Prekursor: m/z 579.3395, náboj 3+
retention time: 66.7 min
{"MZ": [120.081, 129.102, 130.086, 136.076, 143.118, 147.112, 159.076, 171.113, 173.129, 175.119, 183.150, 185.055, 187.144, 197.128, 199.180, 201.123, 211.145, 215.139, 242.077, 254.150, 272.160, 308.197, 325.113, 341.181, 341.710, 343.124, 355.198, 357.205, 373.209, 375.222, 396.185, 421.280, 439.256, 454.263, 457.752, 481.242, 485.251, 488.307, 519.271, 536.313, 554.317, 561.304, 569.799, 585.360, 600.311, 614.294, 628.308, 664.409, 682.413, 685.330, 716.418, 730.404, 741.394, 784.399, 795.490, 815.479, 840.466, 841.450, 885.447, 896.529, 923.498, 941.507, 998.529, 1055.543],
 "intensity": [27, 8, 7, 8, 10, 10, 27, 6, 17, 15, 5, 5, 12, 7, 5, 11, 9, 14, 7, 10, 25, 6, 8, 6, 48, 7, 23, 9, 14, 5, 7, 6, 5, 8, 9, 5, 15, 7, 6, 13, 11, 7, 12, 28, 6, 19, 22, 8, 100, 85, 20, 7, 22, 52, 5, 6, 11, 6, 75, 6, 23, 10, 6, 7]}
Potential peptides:
#1 LTEHFIVTLPPLLDK, 99%
Formula: C83H134N18O22 | Theoretical neutral mass: 1734.9920 Da | Bonds covered: 11 of 14 | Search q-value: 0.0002 | Protein: SCD domain-containing protein (PSYICH_LOCUS13758, A0A9P0D3P6) | Taxon: Psylliodes chrysocephalus | Measured neutral mass: 1734.997 Da | Order not fixed by the main ion series: L1-T2, E3-H4, L13-D14
Ion assignments:
m/z 120.081: imm F
m/z 129.102: y1-H2O
m/z 130.086: y1-NH3
m/z 147.112: y1
m/z 187.144: a2
m/z 197.128: b2-H2O
m/z 215.139: b2
m/z 308.197: internal LPP
m/z 341.710: y6++
m/z 375.222: y3
m/z 421.280: internal LPPL
m/z 439.256: internal PLLD
m/z 481.242: b4
m/z 488.307: y4
m/z 585.360: y5
m/z 600.311: a5
m/z 628.308: b5
m/z 664.409: y6-H2O
m/z 682.413: y6
m/z 741.394: b6
m/z 795.490: y7
m/z 840.466: b7
m/z 923.498: b8-H2O
m/z 941.507: b8

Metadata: The sample material stems from Psylliodes chrysocephalus. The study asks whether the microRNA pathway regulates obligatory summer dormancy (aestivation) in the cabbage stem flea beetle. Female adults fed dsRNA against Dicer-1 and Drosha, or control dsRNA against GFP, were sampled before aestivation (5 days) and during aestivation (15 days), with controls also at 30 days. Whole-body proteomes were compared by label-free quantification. Cleaved with trypsin. The instrument was Q Exactive, and the fragmentation method was HCD.